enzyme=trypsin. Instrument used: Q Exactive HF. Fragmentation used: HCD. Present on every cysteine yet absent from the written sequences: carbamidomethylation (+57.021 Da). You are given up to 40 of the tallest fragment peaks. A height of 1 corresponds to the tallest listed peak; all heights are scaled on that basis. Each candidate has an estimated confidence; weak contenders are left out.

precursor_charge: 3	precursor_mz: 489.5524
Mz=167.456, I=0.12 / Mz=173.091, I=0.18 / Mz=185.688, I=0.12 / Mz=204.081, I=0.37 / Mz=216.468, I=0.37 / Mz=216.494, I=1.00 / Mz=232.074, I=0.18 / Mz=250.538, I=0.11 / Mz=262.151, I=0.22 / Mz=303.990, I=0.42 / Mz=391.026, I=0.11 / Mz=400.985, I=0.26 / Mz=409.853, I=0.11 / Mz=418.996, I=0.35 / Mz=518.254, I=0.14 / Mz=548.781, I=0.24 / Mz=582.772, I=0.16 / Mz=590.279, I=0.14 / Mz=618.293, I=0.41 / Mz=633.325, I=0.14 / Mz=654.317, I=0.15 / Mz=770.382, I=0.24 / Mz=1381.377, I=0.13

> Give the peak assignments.
262.151 y(2); 633.325 y(5); 770.382 y(6); 518.254 y(9) 2+; 582.772 y(10) 2+; 618.293 y(11) 2+; 232.074 b(2); 204.081 a(2)

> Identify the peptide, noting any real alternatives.
CAAEGAHHELESR, confident